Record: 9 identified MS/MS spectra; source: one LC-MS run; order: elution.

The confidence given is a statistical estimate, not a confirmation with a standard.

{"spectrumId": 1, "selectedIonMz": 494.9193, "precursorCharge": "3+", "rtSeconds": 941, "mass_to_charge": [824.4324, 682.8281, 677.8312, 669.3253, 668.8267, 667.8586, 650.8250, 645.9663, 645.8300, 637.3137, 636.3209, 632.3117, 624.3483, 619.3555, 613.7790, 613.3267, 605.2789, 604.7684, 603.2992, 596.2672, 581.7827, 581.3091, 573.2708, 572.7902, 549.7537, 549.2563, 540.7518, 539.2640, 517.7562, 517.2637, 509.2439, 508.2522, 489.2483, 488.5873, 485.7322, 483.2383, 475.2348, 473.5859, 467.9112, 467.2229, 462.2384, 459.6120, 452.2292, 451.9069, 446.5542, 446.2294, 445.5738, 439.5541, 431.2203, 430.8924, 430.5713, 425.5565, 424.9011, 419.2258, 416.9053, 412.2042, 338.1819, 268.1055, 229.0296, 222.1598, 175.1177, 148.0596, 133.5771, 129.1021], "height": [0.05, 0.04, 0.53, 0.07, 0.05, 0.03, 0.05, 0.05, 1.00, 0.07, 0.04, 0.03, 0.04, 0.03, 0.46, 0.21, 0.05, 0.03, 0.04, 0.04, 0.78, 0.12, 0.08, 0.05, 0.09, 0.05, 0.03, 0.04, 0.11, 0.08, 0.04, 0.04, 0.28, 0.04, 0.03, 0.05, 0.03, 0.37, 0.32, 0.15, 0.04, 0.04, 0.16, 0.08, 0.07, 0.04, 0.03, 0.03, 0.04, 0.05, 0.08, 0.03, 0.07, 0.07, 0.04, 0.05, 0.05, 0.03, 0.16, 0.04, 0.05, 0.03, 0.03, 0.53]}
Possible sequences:
#1 KKQQM[+15.9949]AREYRE (confident, 99%)
Chemical formula: C61H103N21O20S | Protein match: 14-3-3 protein zeta/delta (YWHAZ, P63104) | Organism: Homo sapiens
Ions assigned: 129.1021 -> b2²⁺; 148.0596 -> y1; 412.2042 -> y6²⁺; 467.2229 -> y3; 473.5859 -> precursor-CH4SO³⁺; 485.7322 -> y7²⁺; 489.2483 -> precursor-NH3³⁺; 517.7562 -> y8-CH4SO²⁺; 540.7518 -> y8-H2O²⁺; 549.7537 -> y8²⁺; 581.7827 -> b9-NH3²⁺; 596.2672 -> y4; 604.7684 -> y9-H2O²⁺; 605.2789 -> y9-NH3²⁺; 613.7790 -> y9²⁺; 645.8300 -> y10-CH4SO²⁺; 668.8267 -> y10-H2O²⁺; 669.3253 -> y10-NH3²⁺; 677.8312 -> y10²⁺

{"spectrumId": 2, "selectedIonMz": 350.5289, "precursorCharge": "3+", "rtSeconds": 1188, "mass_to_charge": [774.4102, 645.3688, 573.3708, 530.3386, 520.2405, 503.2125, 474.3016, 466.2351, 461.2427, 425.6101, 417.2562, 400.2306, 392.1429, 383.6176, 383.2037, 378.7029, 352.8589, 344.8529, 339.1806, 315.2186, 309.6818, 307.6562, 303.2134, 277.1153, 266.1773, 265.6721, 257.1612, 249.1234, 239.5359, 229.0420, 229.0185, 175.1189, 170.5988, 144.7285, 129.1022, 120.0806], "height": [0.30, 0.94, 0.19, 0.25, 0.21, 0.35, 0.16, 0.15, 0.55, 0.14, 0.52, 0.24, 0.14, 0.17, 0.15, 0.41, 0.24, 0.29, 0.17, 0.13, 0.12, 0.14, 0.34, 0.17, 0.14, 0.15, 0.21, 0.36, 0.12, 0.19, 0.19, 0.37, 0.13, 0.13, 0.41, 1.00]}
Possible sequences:
#1 KFEDLNKR (confident, 99%)
Chemical formula: C46H76N14O14 | Protein match: Guanine nucleotide-binding protein G(i) subunit alpha-2 (GNAI2, P04899) | Organism: Homo sapiens
Ions assigned: 120.0806 -> imm(F); 175.1189 -> y1; 257.1612 -> y4-NH3²⁺; 265.6721 -> y4²⁺; 303.2134 -> y2; 344.8529 -> precursor-NH3³⁺; 378.7029 -> y6-H2O²⁺; 392.1429 -> int FED; 400.2306 -> y3-NH3; 417.2562 -> y3; 461.2427 -> y7²⁺; 503.2125 -> b4-NH3; 520.2405 -> b4; 530.3386 -> y4; 645.3688 -> y5; 774.4102 -> y6

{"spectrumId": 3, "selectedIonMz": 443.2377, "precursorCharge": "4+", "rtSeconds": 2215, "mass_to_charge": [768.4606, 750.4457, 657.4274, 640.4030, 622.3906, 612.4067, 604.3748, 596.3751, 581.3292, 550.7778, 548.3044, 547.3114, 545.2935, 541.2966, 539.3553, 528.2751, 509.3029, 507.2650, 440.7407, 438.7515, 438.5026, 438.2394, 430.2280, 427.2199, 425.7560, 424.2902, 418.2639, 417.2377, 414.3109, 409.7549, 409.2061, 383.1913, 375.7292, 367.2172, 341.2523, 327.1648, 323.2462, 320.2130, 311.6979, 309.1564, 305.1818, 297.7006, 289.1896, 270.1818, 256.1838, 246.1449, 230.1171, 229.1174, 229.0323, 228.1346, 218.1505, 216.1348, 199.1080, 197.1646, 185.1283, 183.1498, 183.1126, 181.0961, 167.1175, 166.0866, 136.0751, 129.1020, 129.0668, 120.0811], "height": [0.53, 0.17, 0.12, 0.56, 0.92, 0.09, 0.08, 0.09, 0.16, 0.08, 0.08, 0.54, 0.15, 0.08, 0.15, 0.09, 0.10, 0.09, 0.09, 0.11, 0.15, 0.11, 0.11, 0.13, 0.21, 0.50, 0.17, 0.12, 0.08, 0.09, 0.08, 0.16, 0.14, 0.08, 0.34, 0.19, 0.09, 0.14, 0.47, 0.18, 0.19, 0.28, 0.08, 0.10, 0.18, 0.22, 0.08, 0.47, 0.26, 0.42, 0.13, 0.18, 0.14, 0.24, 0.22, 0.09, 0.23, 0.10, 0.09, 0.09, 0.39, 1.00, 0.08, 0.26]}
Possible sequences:
#1 KKGLSTEDATSAYISKA (fairly confident, 90%)
Chemical formula: C76H128N20O28 | Protein match: Acyl-CoA-binding domain-containing protein 7 (ACBD7, Q8N6N7) | Organism: Homo sapiens
Ions assigned: 129.1020 -> b2²⁺; 136.0751 -> imm(Y); 218.1505 -> y2; 305.1818 -> y3; 418.2639 -> y4; 430.2280 -> b8²⁺; 507.2650 -> b10-H2O²⁺; 550.7778 -> b11-H2O²⁺; 581.3292 -> y5

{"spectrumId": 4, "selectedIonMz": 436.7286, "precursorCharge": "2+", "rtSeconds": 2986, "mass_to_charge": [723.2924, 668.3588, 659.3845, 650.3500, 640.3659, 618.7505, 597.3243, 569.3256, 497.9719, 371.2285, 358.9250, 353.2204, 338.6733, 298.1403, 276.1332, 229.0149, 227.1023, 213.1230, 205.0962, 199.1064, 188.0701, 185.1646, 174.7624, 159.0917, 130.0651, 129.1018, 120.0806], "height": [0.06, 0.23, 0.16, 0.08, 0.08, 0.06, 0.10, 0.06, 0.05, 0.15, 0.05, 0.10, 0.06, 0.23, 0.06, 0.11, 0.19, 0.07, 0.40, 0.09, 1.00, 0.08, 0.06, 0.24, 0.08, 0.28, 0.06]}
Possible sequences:
#1 KLEPEAW (fairly confident, 95%)
Chemical formula: C41H61N9O12 | Protein match: Phosphatidylinositol transfer protein alpha isoform (PITPNA, Q00169) | Organism: Homo sapiens
Ions assigned: 159.0917 -> imm(W); 205.0962 -> y1; 276.1332 -> y2; 298.1403 -> int PEA; 353.2204 -> b3-H2O; 371.2285 -> b3; 569.3256 -> a5; 597.3243 -> b5; 640.3659 -> a6; 650.3500 -> b6-H2O; 668.3588 -> b6

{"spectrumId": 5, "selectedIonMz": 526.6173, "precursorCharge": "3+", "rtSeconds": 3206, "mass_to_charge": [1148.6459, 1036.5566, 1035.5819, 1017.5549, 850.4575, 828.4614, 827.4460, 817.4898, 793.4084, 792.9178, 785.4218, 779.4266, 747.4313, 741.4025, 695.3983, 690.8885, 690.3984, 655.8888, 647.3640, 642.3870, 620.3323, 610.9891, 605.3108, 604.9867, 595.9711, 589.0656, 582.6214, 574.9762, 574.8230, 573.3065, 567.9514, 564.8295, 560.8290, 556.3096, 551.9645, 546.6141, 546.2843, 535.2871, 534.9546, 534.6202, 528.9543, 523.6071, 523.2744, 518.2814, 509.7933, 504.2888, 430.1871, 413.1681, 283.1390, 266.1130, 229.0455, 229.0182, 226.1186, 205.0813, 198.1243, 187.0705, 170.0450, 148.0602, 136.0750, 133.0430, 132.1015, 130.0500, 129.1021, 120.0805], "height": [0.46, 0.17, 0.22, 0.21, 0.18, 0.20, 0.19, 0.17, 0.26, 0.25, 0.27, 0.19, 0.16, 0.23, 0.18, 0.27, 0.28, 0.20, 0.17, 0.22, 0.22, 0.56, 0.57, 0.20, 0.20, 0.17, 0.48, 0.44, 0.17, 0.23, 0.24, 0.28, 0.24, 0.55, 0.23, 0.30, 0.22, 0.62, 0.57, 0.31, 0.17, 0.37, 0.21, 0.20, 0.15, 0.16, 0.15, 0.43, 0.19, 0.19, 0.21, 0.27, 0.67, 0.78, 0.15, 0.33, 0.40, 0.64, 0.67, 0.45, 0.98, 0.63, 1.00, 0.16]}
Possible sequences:
#1 KGIKQVYMSLPQGE (fairly confident, 90%)
Chemical formula: C70H116N18O21S | Protein match: Glutamine synthetase (GLUL, P15104) | Organism: Homo sapiens
Ions assigned: 130.0500 -> y1-H2O; 136.0750 -> imm(Y); 148.0602 -> y1; 187.0705 -> y2-H2O; 205.0813 -> y2; 283.1390 -> int PQG; 413.1681 -> y4-NH3; 430.1871 -> y4; 518.2814 -> b9²⁺; 574.8230 -> b10²⁺; 817.4898 -> b7; 1017.5549 -> b9-H2O; 1035.5819 -> b9; 1148.6459 -> b10

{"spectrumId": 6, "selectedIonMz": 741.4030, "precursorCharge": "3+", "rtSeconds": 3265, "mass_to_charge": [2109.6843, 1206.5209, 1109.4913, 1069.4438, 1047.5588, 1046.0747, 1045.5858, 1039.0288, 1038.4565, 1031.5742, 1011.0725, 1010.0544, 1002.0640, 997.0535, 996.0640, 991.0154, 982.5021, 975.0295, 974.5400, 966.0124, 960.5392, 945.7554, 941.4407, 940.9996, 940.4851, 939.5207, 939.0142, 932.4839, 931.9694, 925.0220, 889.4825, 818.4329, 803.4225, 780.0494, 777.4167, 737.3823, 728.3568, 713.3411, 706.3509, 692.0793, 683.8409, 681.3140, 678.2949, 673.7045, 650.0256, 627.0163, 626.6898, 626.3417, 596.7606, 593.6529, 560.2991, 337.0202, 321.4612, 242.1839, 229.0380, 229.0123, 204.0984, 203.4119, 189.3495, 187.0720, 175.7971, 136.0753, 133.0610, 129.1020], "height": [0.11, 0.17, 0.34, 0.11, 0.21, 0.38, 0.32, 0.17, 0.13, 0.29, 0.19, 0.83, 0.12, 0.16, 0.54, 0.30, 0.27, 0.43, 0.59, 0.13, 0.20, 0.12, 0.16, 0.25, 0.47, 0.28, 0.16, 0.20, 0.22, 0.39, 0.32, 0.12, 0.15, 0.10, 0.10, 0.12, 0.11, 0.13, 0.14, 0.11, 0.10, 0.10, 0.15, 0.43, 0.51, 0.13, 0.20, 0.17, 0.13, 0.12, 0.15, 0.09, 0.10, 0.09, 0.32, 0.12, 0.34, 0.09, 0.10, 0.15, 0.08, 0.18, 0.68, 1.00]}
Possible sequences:
#1 KLTPQGQRDLDRIAGQVAAAN (fairly confident, 90%)
Chemical formula: C93H160N32O31 | Protein match: Small ribosomal subunit protein eS19 (RPS19, P39019) | Organism: Homo sapiens
Ions assigned: 133.0610 -> y1; 187.0720 -> y2-NH3; 204.0984 -> y2; 242.1839 -> b2; 889.4825 -> b16²⁺; 931.9694 -> y18-NH3²⁺; 939.0142 -> b17²⁺; 939.5207 -> b17²⁺ M+1; 940.4851 -> y18²⁺; 966.0124 -> b18-NH3²⁺; 974.5400 -> b18²⁺; 982.5021 -> y19-NH3²⁺; 991.0154 -> y19²⁺; 1010.0544 -> b19²⁺; 1039.0288 -> y20-NH3²⁺; 1045.5858 -> b20²⁺; 1047.5588 -> y20²⁺

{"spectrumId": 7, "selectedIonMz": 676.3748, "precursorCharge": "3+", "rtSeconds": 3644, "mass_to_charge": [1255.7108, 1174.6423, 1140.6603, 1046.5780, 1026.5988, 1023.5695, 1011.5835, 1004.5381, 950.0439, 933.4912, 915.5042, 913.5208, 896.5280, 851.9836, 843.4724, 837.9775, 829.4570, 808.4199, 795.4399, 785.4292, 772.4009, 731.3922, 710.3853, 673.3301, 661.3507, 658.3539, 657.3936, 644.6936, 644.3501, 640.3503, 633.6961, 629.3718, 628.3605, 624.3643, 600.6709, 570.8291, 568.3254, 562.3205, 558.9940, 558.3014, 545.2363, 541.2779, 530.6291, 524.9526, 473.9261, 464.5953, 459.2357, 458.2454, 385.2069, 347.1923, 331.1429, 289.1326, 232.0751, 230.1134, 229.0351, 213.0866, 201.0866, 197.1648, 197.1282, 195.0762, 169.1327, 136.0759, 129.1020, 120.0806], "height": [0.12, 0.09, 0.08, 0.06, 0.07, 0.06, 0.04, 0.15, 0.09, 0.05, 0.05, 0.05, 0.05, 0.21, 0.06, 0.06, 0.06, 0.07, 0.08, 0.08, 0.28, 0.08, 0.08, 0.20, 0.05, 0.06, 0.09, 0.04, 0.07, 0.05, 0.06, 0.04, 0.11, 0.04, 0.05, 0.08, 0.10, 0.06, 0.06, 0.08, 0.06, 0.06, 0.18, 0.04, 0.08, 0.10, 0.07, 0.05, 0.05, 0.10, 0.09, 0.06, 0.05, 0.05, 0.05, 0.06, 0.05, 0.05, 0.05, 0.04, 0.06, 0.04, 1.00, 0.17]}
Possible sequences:
#1 KC[+57.0215]AVVDVPFGGAKAGVKINP (fairly confident, 90%)
Chemical formula: C91H151N25O25S
Ions assigned: 120.0806 -> imm(F); 213.0866 -> y2-NH3; 230.1134 -> y2; 289.1326 -> b2; 331.1429 -> int C[+57.0215]AV; 385.2069 -> int AVVD; 459.2357 -> b4; 541.2779 -> b5-NH3; 558.3014 -> b5; 628.3605 -> y13²⁺; 673.3301 -> b6; 772.4009 -> b7; 1011.5835 -> y11; 1255.7108 -> y13

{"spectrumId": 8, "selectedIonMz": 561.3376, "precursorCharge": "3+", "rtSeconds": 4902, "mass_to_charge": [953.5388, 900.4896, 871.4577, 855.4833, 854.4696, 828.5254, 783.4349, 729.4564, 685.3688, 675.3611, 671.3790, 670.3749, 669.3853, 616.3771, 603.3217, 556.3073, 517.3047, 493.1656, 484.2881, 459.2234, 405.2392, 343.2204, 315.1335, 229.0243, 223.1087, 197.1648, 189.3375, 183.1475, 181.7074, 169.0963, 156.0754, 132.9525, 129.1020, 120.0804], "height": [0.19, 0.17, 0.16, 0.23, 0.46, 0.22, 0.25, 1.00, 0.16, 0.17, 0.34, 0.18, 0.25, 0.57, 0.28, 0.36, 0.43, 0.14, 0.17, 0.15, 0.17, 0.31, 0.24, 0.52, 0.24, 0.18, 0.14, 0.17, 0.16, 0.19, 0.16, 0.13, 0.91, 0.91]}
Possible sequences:
#1 KEANLLNAVIVQRLT (confident, 99%)
Chemical formula: C74H132N22O22 | Protein match: NSFL1 cofactor p47 (NSFL1C, Q9UNZ2) | Organism: Homo sapiens
Ions assigned: 517.3047 -> y4; 556.3073 -> b5; 616.3771 -> y5; 669.3853 -> b6; 729.4564 -> y6; 783.4349 -> b7; 828.5254 -> y7; 854.4696 -> b8; 953.5388 -> b9

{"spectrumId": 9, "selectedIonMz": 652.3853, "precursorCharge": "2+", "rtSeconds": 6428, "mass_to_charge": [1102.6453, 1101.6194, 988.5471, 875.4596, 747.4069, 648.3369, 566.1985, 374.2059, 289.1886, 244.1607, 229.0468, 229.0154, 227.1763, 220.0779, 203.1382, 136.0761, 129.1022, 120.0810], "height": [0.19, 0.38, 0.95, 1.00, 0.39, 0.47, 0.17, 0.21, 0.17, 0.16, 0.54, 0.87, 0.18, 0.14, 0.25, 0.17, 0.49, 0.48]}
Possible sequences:
#1 KGYADIVQLLLA (fairly confident, 90%)
Chemical formula: C61H102N14O17 | Protein match: Osteoclast-stimulating factor 1 (OSTF1, Q92882) | Organism: Homo sapiens
Ions assigned: 136.0761 -> imm(Y); 203.1382 -> y2; 227.1763 -> int LL; 374.2059 -> b7²⁺; 648.3369 -> b6; 747.4069 -> b7; 875.4596 -> b8; 988.5471 -> b9; 1101.6194 -> b10

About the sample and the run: Origin (species): Homo sapiens. Recorded for this sample: material: frontal cortex; clinical group: Alzheimer's disease. The proteins had been digested by Lys-N. Mass spectrometer Orbitrap Eclipse, fragmentation HCD.